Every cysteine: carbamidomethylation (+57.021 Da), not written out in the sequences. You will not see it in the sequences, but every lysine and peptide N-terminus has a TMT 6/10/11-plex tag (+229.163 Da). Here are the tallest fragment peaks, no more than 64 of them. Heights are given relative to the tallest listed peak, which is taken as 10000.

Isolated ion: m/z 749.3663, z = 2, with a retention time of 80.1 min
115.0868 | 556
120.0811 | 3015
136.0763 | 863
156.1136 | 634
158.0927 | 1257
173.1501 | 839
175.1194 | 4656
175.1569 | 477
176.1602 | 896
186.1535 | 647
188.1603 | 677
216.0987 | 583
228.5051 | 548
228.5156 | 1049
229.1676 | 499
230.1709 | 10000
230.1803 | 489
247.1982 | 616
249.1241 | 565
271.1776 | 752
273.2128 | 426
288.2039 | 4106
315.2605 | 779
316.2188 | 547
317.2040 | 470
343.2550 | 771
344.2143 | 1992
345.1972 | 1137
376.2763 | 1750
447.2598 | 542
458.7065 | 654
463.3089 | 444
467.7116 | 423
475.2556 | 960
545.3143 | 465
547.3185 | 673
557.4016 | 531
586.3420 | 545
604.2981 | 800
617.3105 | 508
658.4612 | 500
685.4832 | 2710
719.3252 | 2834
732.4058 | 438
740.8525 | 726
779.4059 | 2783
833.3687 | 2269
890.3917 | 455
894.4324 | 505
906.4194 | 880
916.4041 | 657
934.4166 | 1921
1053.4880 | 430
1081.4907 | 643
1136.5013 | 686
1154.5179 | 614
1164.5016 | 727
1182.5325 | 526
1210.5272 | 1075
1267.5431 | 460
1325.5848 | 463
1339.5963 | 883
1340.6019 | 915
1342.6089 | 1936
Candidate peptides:
#1 NMEDNTFELR (99%)
Modifications: only the fixed ones; Calculated monoisotopic mass: 1496.7132 Da; Intensity explained: 62%; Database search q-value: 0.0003; Taxon: Saccharomyces cerevisiae; Measured neutral mass: 1496.718 Da
What each peak is:
immonium F: 120.0811
y1-17: 158.0927
y1: 175.1194
int. NT: 216.0987
cleaved tag: 230.1709
int. TF: 249.1241
y2-17: 271.1776
y2: 288.2039
a1: 316.2188
b1: 344.2143
a2: 447.2598
b2: 475.2556
b3: 604.2981
b4: 719.3252
precursor-17^2: 740.8525
y6: 779.4059
b5: 833.3687
y7: 894.4324
a6: 906.4194
b6-18: 916.4041
b6: 934.4166
a7: 1053.4880
b7: 1081.4907
y9-18: 1136.5013
y9: 1154.5179
a8: 1182.5325
b8: 1210.5272

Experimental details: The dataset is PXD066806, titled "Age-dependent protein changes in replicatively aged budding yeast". Derived from Saccharomyces cerevisiae. The peptides come from proteins digested with trypsin. Data acquired on Q Exactive.